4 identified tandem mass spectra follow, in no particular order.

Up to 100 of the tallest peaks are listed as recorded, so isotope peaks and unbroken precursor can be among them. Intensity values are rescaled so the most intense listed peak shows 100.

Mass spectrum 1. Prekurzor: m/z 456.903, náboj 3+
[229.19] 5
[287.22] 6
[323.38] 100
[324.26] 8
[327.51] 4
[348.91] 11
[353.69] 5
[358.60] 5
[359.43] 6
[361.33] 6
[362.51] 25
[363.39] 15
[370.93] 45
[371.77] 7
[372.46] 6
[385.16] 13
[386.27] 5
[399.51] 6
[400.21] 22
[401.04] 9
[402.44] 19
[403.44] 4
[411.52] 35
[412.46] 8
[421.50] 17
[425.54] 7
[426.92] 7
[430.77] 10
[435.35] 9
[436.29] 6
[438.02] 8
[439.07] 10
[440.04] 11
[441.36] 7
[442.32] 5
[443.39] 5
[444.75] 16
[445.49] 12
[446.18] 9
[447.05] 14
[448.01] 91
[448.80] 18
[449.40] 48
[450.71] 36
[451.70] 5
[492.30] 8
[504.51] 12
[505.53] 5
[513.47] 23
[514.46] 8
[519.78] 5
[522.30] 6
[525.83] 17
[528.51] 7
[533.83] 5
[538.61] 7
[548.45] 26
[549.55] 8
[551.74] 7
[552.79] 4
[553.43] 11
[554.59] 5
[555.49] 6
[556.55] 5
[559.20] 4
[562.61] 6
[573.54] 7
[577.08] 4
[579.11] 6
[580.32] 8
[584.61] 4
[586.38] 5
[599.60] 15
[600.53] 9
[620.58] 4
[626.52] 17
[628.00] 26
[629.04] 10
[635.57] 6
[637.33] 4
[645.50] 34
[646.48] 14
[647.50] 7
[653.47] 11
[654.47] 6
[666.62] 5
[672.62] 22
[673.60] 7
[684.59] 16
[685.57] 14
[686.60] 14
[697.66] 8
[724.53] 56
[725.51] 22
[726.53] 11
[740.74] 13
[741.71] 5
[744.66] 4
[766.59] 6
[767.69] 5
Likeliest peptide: GIHMVDAPVSGGTK [0.99]
Cleavages seen: 5 of 13 | Order not fixed by the main ion series: G1-D6, G11-K14
What each peak is:
  449.40 y5
  548.45 y6
  645.50 y7
  323.38 y7++
  653.47 b6
  724.53 b7
  411.52 b8++
  504.51 b10++
  549.55 y6 iso1
  646.48 y7 iso1
  654.47 b6 iso1
  725.51 b7 iso1

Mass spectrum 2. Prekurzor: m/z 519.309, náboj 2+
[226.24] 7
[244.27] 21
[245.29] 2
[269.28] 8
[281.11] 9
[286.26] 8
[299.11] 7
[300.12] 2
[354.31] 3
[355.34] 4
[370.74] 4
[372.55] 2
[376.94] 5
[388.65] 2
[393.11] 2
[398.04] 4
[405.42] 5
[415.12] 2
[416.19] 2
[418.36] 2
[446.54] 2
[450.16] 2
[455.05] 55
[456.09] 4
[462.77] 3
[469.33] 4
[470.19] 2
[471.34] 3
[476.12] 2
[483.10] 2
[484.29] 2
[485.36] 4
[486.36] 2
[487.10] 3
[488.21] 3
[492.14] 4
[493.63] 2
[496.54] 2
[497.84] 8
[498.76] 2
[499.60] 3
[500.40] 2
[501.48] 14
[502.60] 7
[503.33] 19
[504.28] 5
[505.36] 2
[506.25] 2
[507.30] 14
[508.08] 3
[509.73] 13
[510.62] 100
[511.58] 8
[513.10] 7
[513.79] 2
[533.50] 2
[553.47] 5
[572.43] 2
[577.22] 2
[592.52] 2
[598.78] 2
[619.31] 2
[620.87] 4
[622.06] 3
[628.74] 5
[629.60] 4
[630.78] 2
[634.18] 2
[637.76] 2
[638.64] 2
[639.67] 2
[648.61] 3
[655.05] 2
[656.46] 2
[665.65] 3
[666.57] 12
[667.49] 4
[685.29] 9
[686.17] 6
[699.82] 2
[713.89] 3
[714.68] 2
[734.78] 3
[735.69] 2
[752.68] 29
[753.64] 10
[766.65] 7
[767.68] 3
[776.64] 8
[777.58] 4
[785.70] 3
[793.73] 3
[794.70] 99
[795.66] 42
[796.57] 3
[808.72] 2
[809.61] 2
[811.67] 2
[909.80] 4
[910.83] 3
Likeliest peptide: ERPGLLQPK [0.99]
Cleavages seen: 5 of 8 | Order not fixed by the main ion series: P3-L5, P8-K9
What each peak is:
  244.27 y2
  485.36 y4
  752.68 y7
  455.05 y8++
  286.26 b2
  553.47 b5
  666.57 b6
  794.70 b7
  354.31 y3-H2O
  269.28 b2-NH3
  648.61 b6-H2O
  776.64 b7-H2O
  510.62 parent-H2O++
  667.49 b6 iso1
  753.64 y7 iso1
  795.66 b7 iso1

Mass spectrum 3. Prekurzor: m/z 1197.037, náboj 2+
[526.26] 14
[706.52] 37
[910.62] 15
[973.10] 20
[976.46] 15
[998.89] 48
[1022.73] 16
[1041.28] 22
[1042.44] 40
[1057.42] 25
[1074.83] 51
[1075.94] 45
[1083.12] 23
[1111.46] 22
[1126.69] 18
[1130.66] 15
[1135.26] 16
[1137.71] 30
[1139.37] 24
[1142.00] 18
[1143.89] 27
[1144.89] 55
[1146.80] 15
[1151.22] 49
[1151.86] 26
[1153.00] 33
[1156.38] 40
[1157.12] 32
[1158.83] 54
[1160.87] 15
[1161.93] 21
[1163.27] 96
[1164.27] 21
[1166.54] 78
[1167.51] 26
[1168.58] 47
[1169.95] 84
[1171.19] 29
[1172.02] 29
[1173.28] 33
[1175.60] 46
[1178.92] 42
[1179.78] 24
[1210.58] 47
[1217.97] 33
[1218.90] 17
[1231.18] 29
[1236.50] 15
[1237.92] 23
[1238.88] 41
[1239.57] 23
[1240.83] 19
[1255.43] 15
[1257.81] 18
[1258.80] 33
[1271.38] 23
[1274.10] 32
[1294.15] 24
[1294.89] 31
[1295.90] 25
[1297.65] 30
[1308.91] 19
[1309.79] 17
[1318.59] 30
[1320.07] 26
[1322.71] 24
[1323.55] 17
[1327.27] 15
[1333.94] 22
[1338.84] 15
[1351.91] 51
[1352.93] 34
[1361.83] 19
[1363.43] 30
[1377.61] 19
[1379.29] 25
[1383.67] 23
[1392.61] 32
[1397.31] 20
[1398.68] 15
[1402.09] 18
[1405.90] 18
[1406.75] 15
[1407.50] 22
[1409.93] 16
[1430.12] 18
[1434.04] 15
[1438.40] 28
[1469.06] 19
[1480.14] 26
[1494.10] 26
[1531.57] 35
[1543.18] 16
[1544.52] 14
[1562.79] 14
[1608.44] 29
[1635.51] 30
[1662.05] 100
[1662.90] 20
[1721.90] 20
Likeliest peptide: GNAM(+15.99)EVNPAAAGGSSSGEDLTQASR [0.90]
Cleavages seen: 5 of 24 | Taxon: Selaginella moellendorffii | Order not fixed by the main ion series: N2-N7, P8-A11, G13-S16, G17-R25
What each peak is:
  976.46 y9
  1294.89 y13
  1351.91 y14
  1662.05 y18
  1168.58 y24++
  1042.44 b11
  1295.90 y13 iso1
  1352.93 y14 iso1
  1662.90 y18 iso1

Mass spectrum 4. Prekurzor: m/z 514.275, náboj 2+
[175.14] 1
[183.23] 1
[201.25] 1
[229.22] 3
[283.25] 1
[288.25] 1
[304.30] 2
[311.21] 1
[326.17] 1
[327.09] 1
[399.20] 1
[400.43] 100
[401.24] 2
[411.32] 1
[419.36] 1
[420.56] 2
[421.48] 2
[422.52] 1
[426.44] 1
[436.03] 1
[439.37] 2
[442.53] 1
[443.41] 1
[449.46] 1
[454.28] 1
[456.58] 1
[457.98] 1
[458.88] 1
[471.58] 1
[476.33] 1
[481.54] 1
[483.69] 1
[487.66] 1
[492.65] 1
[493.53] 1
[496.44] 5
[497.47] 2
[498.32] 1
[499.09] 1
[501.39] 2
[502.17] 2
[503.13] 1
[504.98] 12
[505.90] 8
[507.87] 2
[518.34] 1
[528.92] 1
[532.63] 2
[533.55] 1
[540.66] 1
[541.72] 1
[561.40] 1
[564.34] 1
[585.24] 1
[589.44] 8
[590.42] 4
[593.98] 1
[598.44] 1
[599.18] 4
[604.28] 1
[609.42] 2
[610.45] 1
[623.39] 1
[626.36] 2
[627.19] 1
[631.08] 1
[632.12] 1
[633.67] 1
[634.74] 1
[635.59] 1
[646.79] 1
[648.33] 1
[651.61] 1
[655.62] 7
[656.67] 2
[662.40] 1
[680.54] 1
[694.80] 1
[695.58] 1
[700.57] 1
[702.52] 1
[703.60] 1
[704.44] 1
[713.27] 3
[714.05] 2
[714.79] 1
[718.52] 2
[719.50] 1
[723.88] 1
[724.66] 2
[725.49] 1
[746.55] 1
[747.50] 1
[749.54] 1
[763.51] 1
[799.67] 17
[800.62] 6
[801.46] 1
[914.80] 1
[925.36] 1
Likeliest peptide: LDPLGLDER [0.99]
Cleavages seen: 5 of 8 | Order not fixed by the main ion series: L1-D2, P3-L4, E8-R9
What each peak is:
  304.30 y2
  589.44 y5
  799.67 y7
  400.43 y7++
  229.22 b2
  439.37 b4
  496.44 b5
  609.42 b6
  504.98 parent-H2O++
  497.47 b5 iso1
  590.42 y5 iso1
  610.45 b6 iso1
  800.62 y7 iso1

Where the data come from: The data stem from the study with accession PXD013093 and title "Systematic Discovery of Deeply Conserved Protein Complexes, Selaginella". Organism(s): Selaginella moellendorffii. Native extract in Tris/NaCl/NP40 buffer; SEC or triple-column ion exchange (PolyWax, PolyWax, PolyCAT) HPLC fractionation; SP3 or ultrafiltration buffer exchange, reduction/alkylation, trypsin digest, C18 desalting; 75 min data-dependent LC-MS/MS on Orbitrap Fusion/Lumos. Digestion: trypsin. The instrument was Orbitrap Fusion Lumos. Fragment tolerance: 0.5 m/z.